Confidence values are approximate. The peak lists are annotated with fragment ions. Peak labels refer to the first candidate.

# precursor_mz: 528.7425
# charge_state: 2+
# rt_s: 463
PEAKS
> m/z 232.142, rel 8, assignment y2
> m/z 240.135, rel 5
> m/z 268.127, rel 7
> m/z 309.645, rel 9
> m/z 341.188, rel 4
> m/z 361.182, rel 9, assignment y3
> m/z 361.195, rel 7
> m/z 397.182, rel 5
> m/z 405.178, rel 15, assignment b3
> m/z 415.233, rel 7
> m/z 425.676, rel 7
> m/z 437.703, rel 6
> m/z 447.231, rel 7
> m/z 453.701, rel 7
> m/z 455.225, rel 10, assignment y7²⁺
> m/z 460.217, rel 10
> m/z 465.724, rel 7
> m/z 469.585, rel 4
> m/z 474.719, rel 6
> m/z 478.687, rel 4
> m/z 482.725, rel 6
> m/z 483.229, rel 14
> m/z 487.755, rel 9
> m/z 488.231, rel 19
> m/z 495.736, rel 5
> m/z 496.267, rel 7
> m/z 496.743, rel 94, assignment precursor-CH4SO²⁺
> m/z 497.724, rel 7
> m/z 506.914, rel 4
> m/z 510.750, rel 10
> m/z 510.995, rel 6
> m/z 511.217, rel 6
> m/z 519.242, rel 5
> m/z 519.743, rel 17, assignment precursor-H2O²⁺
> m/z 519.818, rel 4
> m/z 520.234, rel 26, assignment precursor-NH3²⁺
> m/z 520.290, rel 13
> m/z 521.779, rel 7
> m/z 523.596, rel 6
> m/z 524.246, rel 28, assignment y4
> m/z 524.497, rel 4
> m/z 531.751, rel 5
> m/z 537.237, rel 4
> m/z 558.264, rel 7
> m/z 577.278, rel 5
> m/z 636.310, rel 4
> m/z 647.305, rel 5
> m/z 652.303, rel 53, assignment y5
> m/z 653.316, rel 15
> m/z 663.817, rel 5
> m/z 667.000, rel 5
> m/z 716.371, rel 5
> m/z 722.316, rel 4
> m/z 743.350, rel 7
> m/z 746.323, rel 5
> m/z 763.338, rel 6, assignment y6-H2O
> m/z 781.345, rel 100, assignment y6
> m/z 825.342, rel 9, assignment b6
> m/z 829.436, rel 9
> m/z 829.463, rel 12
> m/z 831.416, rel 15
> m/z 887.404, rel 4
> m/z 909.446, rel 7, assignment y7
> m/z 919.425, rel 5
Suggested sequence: M(+15.99)KEQYEGR, 99%
Mods: oxidation on M1 | Chemical formula: C43H69N13O16S | Theoretical neutral mass: 1055.4706 Da | Cleavages seen: 6 of 7 | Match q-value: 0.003 | Termini: one end was not made by the enzyme | Residues the ladder does not order: G7-R8

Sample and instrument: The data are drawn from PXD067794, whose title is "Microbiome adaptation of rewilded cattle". Species: Bos taurus. Recorded for this sample: material: feces; setting: rewilded free-ranging herd, forest and coastal foraging; extract: microbial cell protein, in-gel tryptic digest. Digest: trypsin. The instrument used was timsTOF Pro.